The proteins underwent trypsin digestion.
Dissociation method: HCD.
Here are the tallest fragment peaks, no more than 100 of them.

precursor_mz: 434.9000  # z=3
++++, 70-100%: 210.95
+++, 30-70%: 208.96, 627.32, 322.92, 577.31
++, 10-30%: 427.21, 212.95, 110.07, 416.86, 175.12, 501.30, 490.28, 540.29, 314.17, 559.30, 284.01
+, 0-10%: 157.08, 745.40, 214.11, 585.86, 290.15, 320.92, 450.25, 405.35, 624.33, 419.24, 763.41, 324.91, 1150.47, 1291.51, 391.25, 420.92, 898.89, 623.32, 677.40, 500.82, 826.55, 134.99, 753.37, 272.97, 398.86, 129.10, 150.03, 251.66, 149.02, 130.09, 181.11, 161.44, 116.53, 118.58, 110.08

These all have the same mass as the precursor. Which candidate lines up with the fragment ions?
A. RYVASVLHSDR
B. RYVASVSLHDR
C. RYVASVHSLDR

Option B: RYVASVSLHDR.

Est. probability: 90%
Fragment annotation:
110.07: imm H
175.12: y1
214.11: y3²⁺
290.15: y2
314.17: y5²⁺
391.25: a3
419.24: b3
427.21: y3
490.28: b4
540.29: y4
559.30: b5-H2O
577.31: b5
627.32: y5
745.40: b7-H2O
763.41: b7